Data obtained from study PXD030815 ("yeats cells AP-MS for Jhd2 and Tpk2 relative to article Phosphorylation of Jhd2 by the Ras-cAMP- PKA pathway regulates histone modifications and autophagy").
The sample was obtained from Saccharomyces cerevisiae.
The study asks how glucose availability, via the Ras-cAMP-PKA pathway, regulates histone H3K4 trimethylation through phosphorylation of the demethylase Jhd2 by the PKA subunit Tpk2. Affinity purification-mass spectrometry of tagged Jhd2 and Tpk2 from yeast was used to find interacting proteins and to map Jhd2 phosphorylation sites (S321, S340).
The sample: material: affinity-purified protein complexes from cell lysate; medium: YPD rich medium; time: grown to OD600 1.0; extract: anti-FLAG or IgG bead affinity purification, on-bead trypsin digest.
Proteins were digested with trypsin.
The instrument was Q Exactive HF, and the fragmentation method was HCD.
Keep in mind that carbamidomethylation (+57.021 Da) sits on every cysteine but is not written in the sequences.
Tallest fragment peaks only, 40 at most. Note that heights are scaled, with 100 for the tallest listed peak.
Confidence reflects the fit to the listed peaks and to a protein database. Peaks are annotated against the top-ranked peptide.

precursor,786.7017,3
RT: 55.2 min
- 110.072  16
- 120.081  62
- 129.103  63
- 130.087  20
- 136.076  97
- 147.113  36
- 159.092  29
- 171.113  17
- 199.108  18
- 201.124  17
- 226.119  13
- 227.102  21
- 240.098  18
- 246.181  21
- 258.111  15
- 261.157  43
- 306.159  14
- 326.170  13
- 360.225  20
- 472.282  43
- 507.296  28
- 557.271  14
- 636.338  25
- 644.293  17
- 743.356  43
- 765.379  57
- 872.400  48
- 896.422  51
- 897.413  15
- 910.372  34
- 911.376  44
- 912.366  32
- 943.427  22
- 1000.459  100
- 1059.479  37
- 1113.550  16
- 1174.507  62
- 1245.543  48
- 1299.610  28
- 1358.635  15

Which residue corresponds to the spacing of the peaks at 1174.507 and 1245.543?
The gap comes to 71.036. The residue that fits is alanine (A), residue mass 71.037.

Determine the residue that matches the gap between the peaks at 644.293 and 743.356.
The spacing of 99.063 matches valine (V), whose residue mass is 99.068.

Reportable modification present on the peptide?
No reportable modification.

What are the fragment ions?
147.113 = y1 | 261.157 = y2 | 360.225 = y3 | 507.296 = y4 | 636.338 = y5 | 765.379 = y6 | 896.422 = y7 | 1059.479 = y8 | 1174.507 = y9 | 1245.543 = y10 | 1358.635 = y11 | 644.293 = b6 | 743.356 = b7 | 872.400 = b8 | 1000.459 = b9 | 1113.550 = b10 | 557.271 = b10(2+) | 1299.610 = b12 | 129.103 = y1-H2O | 130.087 = y1-NH3 | 199.108 = b2-NH3 | 240.098 = internal EQ-H2O | 258.111 = internal EQ | 120.081 = imm(F) | 136.076 = imm(Y)

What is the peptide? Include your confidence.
{"KSPDESVEQLADYMEEFVNK": "99%"}

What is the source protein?
Glycogen [starch] synthase isoform 1 (GSY1, P23337), residues 559 to 578.

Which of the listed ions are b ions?
b6, b7, b8, b9, b10 and b12.

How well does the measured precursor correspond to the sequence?
The expected m/z is 786.6984, making the error +4.2 ppm.